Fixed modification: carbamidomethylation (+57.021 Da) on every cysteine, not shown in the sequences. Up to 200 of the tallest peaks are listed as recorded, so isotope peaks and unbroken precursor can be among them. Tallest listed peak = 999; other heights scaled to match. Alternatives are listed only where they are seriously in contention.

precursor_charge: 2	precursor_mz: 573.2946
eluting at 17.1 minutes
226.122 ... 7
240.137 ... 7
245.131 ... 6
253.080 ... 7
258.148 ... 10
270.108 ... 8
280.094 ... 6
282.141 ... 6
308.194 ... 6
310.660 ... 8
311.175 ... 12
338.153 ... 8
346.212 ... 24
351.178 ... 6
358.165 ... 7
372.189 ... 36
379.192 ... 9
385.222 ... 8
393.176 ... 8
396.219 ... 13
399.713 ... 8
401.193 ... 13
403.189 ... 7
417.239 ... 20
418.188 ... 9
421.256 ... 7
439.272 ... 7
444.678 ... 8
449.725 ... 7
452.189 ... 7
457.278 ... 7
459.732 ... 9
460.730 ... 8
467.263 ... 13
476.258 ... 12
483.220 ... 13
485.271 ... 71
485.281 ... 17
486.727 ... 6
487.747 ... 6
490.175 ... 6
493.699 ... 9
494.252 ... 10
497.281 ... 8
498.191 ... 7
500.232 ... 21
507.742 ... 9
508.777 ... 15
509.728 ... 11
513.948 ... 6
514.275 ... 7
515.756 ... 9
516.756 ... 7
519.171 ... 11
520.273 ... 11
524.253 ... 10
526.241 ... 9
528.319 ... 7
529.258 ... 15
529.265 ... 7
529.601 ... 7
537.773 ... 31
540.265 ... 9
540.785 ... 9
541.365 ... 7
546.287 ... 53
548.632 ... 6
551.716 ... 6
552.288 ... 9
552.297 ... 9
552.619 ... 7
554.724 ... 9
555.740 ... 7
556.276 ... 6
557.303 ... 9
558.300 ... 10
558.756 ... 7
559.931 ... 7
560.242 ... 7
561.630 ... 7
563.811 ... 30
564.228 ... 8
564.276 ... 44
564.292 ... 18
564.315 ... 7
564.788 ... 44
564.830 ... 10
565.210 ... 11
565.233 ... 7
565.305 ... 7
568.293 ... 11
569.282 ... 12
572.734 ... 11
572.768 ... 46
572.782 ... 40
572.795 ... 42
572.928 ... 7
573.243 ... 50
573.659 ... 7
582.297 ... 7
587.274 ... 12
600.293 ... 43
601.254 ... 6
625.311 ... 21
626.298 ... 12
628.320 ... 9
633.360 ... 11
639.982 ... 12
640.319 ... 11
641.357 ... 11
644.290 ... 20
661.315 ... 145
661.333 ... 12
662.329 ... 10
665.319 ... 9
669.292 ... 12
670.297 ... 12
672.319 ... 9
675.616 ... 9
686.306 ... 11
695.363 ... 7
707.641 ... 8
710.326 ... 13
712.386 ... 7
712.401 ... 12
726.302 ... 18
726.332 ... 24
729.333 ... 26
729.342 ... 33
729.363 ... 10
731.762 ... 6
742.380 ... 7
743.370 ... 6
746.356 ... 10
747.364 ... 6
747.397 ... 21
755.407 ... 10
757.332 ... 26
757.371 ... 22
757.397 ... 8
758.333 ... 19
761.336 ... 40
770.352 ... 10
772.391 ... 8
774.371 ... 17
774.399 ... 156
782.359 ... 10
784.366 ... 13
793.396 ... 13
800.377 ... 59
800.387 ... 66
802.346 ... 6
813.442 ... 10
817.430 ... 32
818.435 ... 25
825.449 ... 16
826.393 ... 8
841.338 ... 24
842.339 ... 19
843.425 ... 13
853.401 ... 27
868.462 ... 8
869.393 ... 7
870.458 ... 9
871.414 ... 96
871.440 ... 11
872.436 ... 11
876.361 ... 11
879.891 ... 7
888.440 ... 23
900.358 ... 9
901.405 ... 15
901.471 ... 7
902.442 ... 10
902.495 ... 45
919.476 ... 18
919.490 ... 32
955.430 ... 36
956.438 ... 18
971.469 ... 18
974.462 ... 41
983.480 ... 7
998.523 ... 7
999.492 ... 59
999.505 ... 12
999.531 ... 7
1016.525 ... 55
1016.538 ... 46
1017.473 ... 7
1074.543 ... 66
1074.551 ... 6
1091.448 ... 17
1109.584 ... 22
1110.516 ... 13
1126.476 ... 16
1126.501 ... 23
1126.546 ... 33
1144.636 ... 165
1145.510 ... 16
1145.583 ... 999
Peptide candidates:
* AGDKIDEAAQK (confident, 99%)
Elemental formula: C47H80N14O19 | Theoretical neutral mass: 1144.5724 Da | Matched intensity: 46% | Bonds covered: 8 of 10 | Neutral mass: 1144.575 Da | Order not shown by the fragments: G2-D3, Q10-K11
Fragment ions: 1145.583 precursor, 774.399 y7, 661.315 y6, 871.414 b9, 485.271 b5, 1074.543 y10, 800.377 b8, 546.287 y5, 902.495 y8, 564.788 precursor-NH3^2+, 600.293 b6, 372.189 b4, 729.342 b7, 537.773 y10^2+, 853.401 b9-H2O, 346.212 y3, 757.371 y7-NH3, 644.290 y6-NH3, 417.239 y4, 564.292 precursor-H2O^2+, 529.258 y5-NH3, 467.263 b5-H2O, 843.425 a9, 999.505 y9-H2O, 258.148 y2-NH3, 782.359 b8-H2O, 379.192 y7-NH3^2+, 457.278 a5

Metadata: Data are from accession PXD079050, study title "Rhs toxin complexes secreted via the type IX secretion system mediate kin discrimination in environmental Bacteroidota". organism=Chryseobacterium nematophagum. The sample: material: culture supernatant (secreted proteins); genotype: wild type; time: overnight culture; extract: TCA precipitation. The digest was prepared with trypsin. The mass spectrometer used for acquisition was timsTOF HT.